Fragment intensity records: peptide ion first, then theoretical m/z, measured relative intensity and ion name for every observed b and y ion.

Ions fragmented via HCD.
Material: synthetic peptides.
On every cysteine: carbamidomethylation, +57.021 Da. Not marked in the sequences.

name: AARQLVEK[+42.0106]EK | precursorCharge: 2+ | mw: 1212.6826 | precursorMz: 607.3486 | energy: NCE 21
peak_mz rel_int annotation
147.11 65 y1
276.16 27 y2
299.18 10 b3
446.26 53 y3
469.77 13 b8²⁺
534.30 36 b9²⁺
540.33 8 b5
575.30 47 y4
639.39 54 b6
768.44 61 b7
938.54 41 b8
1067.58 100 b9
//

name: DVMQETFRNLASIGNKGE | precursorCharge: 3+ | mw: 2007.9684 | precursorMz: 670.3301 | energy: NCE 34
peak_mz rel_int annotation
148.06 61 y1
205.08 13 y2
215.10 94 b2
309.17 5 y6²⁺
333.18 35 y3
346.14 18 b3
388.20 3 y8²⁺
447.22 18 y4
474.20 4 b4
504.24 100 y5
561.26 17 b9²⁺
579.81 15 y11²⁺
603.24 6 b5
617.33 28 y6
617.80 19 b10²⁺
653.35 26 y12²⁺
703.87 37 y13²⁺
704.36 88 y7
768.39 63 y14²⁺
775.39 41 y8
832.42 63 y15²⁺
897.94 63 y16²⁺
1002.52 4 y10
1007.46 6 b8
1121.50 25 b9
//

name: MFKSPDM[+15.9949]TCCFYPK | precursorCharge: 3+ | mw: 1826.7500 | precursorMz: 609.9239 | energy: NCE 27
peak_mz rel_int annotation
147.11 11 y1
244.17 72 y2
279.12 16 b2
353.67 3 b6²⁺
357.67 2 y5²⁺
407.23 14 y3
427.18 4 b7²⁺
437.68 7 y6²⁺
477.71 3 b8²⁺
488.21 4 y7²⁺
494.24 8 b4
554.30 8 y4
557.72 2 b9²⁺
561.72 2 y8²⁺
591.30 2 b5
637.74 1 b10²⁺
667.76 16 y10²⁺
706.32 9 b6
711.28 20 y11²⁺
714.33 26 y5
775.33 72 y12²⁺
848.86 100 y13²⁺
853.36 3 b7
874.36 30 y6
954.41 3 b8
975.41 23 y7
1114.44 1 b9
1122.44 5 y8
1237.47 2 y9
1334.52 9 y10
1421.55 9 y11
//